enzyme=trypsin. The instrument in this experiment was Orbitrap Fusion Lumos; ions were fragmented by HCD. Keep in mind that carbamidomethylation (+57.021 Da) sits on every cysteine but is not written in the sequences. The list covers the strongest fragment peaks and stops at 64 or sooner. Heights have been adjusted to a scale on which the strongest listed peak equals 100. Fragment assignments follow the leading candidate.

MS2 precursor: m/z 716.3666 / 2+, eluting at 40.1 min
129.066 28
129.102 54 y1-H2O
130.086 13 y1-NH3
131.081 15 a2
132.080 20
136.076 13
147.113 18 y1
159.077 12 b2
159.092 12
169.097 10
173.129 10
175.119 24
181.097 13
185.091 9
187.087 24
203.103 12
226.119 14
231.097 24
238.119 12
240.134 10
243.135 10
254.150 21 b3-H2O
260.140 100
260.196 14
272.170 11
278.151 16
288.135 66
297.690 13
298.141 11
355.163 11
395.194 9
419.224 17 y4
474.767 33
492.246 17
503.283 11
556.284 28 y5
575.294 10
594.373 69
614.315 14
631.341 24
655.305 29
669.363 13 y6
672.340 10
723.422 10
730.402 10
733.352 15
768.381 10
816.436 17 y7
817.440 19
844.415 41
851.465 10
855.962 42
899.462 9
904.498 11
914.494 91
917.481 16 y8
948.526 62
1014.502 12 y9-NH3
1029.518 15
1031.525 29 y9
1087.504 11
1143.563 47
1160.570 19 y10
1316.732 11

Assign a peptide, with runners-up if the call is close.
1) ASLENTFIHNTGK: 99%

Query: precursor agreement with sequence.
+2.3 ppm, based on a calculated m/z of 716.3650.

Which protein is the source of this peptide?
Receptor-type tyrosine-protein phosphatase zeta (Ptprz1, B9EKR1), residues 88 to 100.

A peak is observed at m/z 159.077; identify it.
Peak at m/z 159.077, assigned b2: the first 2 residues (AS), charge 1+.

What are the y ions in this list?
y1, y4, y5, y6, y7, y8, y9 and y10.